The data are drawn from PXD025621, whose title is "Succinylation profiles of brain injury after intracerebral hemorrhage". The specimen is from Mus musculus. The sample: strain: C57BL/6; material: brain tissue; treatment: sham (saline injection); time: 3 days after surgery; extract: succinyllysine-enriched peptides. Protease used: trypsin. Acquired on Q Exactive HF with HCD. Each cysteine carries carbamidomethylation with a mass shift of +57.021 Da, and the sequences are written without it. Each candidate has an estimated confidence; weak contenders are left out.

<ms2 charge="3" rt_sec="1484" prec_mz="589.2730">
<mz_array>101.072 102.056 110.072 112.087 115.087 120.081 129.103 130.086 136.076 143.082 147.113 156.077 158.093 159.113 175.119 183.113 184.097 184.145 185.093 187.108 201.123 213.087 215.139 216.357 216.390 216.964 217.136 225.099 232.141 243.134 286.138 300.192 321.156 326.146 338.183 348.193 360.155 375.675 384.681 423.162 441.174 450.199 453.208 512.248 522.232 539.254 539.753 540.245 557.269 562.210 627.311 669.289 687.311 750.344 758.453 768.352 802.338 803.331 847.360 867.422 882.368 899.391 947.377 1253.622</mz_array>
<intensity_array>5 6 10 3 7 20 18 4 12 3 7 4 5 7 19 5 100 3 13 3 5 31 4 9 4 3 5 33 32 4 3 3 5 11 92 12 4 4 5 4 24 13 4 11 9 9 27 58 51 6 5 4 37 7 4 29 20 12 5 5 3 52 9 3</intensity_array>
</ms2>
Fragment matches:
ion	m/z
y1 +R	175.12
y2 +Y	338.18
y3 +D	453.21
y5 +FS	687.31
y6 +D	802.34
y7 +P	899.39
y7^2	450.20
b2 +SH	225.10
b3 +T	326.15
b4 +D	441.17
b5 +V	540.25
b6 +K(succ)	768.35
b6^2	384.68
b7 +V	867.42
y1-NH3	158.09
y2-NH3	321.16
y7-NH3	882.37
b4-H2O	423.16
b5-H2O	522.23
b6-H2O	750.34
b6-H2O^2	375.68
a5	512.25
int(PD-CO)	185.09
int(PD)	213.09
int(PDF)	360.16
imm H	110.07
imm R-NH3	112.09
imm F	120.08
imm Y	136.08
Proposed sequence: SHTDVK(succ)VPDFSDYR
Match confidence: 90%
Modifications: succinylation on K6
Molecular formula: C77H112N20O28
Theoretical neutral mass: 1764.7955 Da
Share of listed intensity explained: 58%
Bonds covered: 11 of 13
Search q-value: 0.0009
Cleavage: one end was not made by the enzyme